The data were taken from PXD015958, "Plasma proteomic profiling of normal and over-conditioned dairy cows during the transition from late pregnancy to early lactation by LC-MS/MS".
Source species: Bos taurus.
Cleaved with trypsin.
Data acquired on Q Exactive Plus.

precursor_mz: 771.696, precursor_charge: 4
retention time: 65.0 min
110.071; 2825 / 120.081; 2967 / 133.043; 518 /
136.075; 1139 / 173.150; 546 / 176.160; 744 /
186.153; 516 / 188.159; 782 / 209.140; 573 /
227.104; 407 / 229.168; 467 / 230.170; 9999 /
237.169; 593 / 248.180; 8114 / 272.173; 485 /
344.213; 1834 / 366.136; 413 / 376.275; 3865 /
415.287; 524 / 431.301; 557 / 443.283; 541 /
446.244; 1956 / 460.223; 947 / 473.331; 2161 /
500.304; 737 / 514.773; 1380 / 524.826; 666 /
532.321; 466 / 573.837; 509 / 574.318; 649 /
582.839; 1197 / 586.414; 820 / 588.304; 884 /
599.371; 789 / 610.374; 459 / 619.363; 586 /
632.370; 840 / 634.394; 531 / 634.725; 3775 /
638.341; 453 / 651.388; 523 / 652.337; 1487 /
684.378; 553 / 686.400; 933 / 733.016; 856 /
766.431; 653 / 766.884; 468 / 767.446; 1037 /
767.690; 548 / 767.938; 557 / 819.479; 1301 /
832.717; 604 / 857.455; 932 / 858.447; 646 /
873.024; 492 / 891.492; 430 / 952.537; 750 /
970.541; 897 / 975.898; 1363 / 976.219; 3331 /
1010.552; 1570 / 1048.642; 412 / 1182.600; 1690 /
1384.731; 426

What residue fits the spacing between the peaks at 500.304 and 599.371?
A difference of 99.067 is observed; it matches valine (V), residue mass 99.068.

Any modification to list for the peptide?
Yes, list a TMT 6/10/11-plex tag on the N-terminus, a TMT 6/10/11-plex tag on K10, a TMT 6/10/11-plex tag on K18 and a TMT 6/10/11-plex tag on K19.

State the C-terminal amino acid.
Residue: lysine (K).

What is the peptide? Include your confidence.
- [TMT6plex]-NVGVSFYADK[TMT6plex]PEVTQEQK[TMT6plex]K[TMT6plex] [almost certain]

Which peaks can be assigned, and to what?
- 120.081: imm F
- 136.075: imm Y
- 230.170: intact tag
- 344.213: b1
- 376.275: y1
- 415.287: a2
- 431.301: y3++
- 443.283: b2
- 500.304: b3
- 599.371: b4
- 610.374: y6++
- 634.725: y10+++
- 651.388: y7-NH3++
- 686.400: b5
- 767.446: prec-NH3++++
- 767.690: prec-NH3++++ 13C
- 767.938: prec-NH3++++ 13C2
- 1182.600: b9

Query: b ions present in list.
b1, b2, b3, b4, b5 and b9.

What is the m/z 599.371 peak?
m/z: 599.371 | Ion: b4 | Description: the first 4 residues (NVGV), charge 1+